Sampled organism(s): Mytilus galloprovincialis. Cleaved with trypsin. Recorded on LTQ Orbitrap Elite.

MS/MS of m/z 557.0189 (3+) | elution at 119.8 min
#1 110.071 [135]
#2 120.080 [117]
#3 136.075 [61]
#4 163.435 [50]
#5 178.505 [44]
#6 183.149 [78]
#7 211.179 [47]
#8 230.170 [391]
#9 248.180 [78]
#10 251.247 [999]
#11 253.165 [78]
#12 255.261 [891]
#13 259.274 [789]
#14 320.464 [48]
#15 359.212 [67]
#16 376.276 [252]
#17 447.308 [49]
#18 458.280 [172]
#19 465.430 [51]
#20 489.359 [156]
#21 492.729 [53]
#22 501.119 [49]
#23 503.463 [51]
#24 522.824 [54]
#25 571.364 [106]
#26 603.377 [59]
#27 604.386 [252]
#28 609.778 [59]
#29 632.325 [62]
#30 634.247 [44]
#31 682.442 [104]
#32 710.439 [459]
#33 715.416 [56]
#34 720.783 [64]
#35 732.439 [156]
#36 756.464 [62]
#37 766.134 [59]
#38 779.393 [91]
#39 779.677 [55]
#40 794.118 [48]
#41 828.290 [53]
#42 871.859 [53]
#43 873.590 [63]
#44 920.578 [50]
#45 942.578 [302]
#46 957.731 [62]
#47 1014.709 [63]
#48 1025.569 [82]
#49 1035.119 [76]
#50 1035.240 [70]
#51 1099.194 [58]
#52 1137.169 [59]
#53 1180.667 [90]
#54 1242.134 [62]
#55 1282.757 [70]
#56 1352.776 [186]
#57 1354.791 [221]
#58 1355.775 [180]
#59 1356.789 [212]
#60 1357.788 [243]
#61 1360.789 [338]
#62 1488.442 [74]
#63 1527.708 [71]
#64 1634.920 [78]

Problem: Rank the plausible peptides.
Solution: [TMT6plex]-EVLRPLQDLK[TMT6plex] 0.99

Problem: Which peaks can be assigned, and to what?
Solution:
| m/z | ion |
|---|---|
| 710.439 | b4-NH3 |
| 230.170 | tag ion |
| 942.578 | y6 |
| 604.386 | y3 |
| 376.276 | y1 |
| 458.280 | b2 |
| 489.359 | y2 |
| 732.439 | y4 |
| 571.364 | b3 |
| 359.212 | b1 |
| 715.416 | y4-NH3 |
| 920.578 | b6-NH3 |

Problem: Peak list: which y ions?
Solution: y1, y2, y3, y4 and y6.

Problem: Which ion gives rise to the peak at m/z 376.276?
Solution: Peak m/z 376.276 -> y1: the last residue (K), charge 1+.

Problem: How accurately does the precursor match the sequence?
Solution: Using the theoretical m/z of 557.0186, one obtains an error of +0.5 ppm.

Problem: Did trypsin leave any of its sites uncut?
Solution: No site was missed.